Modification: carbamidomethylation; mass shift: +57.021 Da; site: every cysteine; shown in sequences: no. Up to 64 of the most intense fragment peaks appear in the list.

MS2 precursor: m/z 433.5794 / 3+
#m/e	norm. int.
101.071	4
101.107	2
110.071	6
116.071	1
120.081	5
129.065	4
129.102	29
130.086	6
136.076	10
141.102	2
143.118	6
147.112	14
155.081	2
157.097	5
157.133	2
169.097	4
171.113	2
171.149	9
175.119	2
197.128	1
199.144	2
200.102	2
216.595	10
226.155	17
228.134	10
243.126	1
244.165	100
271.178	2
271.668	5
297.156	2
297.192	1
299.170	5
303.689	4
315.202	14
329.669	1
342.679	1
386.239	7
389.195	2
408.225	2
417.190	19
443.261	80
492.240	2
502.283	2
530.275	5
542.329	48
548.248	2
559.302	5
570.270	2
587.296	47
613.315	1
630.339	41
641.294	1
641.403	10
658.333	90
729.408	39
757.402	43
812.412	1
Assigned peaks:
147.11 → y1
244.17 → y2
315.20 → y3
386.24 → y4
443.26 → y5
542.33 → y6
271.67 → y6(2+)
641.40 → y7
417.19 → b3
530.28 → b4
587.30 → b5
658.33 → b6
329.67 → b6(2+)
757.40 → b7
129.10 → y1-H2O
130.09 → y1-NH3
226.16 → y2-H2O
297.19 → y3-H2O
570.27 → b5-NH3
389.20 → a3
502.28 → a4
559.30 → a5
630.34 → a6
729.41 → a7
101.07 → int(GA-CO)
129.07 → int(GA)
141.10 → int(AP-CO)
143.12 → int(LG-CO)
157.10 → int(VG)
169.10 → int(AP)
171.11 → int(LG)
171.15 → int(VV-CO)
199.14 → int(VV)
200.10 → int(GAA)
228.13 → int(GAV)
297.16 → int(GAAP)
299.17 → int(VGAA)
101.11 → imm(K)
Best hit: RMELGAVVGAAPK
Assignment confidence: confident, 99%
Formula: C56H99N17O16S
Theoretical neutral mass: 1297.7176 Da
Backbone bonds with an ion: 10 of 12
Protein match: Phosphoribosylformylglycinamidine synthase (IGS65_007835, A0AAX1K1G7)
Protein's organism: Streptococcus mutans
Residues whose order the peaks leave open: R1-E3

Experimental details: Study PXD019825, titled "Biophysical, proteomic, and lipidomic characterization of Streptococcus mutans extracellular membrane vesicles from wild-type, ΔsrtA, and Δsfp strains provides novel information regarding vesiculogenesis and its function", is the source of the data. Biological source: Streptococcus mutans serotype C. Recorded for this sample: material: cytoplasmic membrane; medium: Terleckyj defined medium; genotype: wild type. Digestion protease: trypsin. Tandem mass spectra were obtained on Q Exactive HF.